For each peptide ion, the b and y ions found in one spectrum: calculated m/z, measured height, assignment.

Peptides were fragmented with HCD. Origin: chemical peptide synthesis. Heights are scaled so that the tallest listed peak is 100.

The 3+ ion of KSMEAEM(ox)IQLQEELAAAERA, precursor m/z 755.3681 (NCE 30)
1) 588.310 -> 100.0 [y6+]
2) 517.273 -> 84.0 [y5+]
3) 959.479 -> 63.0 [y9+]
4) 701.394 -> 55.0 [y7+]
5) 830.437 -> 48.0 [y8+]
6) 446.236 -> 44.0 [y4+]
7) 823.332 -> 42.0 [b7+]
8) 1064.475 -> 40.0 [b9+]
9) 936.417 -> 31.0 [b8+]
10) 1087.538 -> 31.0 [y10+]
11) 412.170 -> 28.0 [b7++]
12) 589.283 -> 23.0 [b10++]
13) 532.741 -> 22.0 [b9++]
14) 1200.622 -> 22.0 [y11+]
15) 717.834 -> 20.0 [b12++]
16) 1177.559 -> 19.0 [b10+]
17) 375.199 -> 17.0 [y3+]
18) 676.297 -> 17.0 [b6+]
19) 246.156 -> 12.0 [y2+]
20) 476.217 -> 12.0 [b4+]
21) 468.712 -> 8.0 [b8++]
22) 653.312 -> 8.0 [b11++]
23) 782.355 -> 8.0 [b13++]
24) 544.273 -> 7.0 [y10++]
25) 547.254 -> 7.0 [b5+]
26) 1305.618 -> 7.0 [b11+]

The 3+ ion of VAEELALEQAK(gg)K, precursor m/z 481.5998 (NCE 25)
1) 588.346 -> 100.0 [y4+]
2) 717.389 -> 98.0 [y5+]
3) 613.319 -> 87.0 [b6+]
4) 460.288 -> 82.0 [y3+]
5) 171.113 -> 78.0 [b2+]
6) 672.362 -> 73.0 [y11++]
7) 636.843 -> 62.0 [y10++]
8) 830.473 -> 46.0 [y6+]
9) 389.251 -> 33.0 [y2+]
10) 415.740 -> 32.0 [y6++]
11) 542.282 -> 32.0 [b5+]
12) 901.510 -> 32.0 [y7+]
13) 572.322 -> 26.0 [y9++]
14) 507.801 -> 25.0 [y8++]
15) 726.403 -> 25.0 [b7+]
16) 147.113 -> 22.0 [y1+]
17) 429.198 -> 20.0 [b4+]
18) 451.259 -> 18.0 [y7++]
19) 300.155 -> 15.0 [b3+]
20) 294.677 -> 12.0 [y4++]
21) 359.198 -> 12.0 [y5++]
22) 1014.594 -> 11.0 [y8+]
23) 855.446 -> 5.0 [b8+]
24) 230.648 -> 2.0 [y3++]
25) 1143.637 -> 2.0 [y9+]

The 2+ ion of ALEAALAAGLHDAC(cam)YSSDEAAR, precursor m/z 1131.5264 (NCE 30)
1) 456.245 -> 100.0 [b5+]
2) 446.236 -> 79.0 [y4+]
3) 569.329 -> 67.0 [b6+]
4) 1129.458 -> 64.0 [y10+]
5) 385.208 -> 62.0 [b4+]
6) 1381.544 -> 61.0 [y12+]
7) 314.171 -> 57.0 [b3+]
8) 185.128 -> 47.0 [b2+]
9) 1244.485 -> 43.0 [y11+]
10) 640.366 -> 42.0 [b7+]
11) 1551.649 -> 36.0 [y14+]
12) 768.425 -> 28.0 [b9+]
13) 175.119 -> 26.0 [y1+]
14) 317.193 -> 26.0 [y3+]
15) 1058.421 -> 26.0 [y9+]
16) 811.847 -> 23.0 [y15++]
17) 1622.686 -> 22.0 [y15+]
18) 847.365 -> 20.0 [y16++]
19) 648.295 -> 12.0 [y6+]
20) 711.404 -> 12.0 [b8+]
21) 246.156 -> 11.0 [y2+]
22) 898.390 -> 11.0 [y8+]
23) 903.907 -> 11.0 [y17++]
24) 1494.628 -> 11.0 [y13+]
25) 735.327 -> 10.0 [y7+]

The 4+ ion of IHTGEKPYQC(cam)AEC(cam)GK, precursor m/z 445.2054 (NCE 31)
1) 493.208 -> 100.0 [y4+]
2) 364.165 -> 91.0 [y3+]
3) 251.150 -> 76.0 [b2+]
4) 564.245 -> 47.0 [y5+]
5) 527.769 -> 46.0 [b9++]
6) 204.134 -> 44.0 [y2+]
7) 463.740 -> 35.0 [b8++]
8) 147.113 -> 29.0 [y1+]
9) 724.275 -> 25.0 [y6+]
10) 476.208 -> 21.0 [y12+++]
11) 538.262 -> 16.0 [b5+]
12) 352.198 -> 14.0 [b3+]
13) 607.785 -> 12.0 [b10++]
14) 405.526 -> 4.0 [b10+++]
15) 666.357 -> 4.0 [b6+]
16) 362.641 -> 3.0 [y6++]
17) 556.729 -> 3.0 [y9++]
18) 382.208 -> 2.0 [b7++]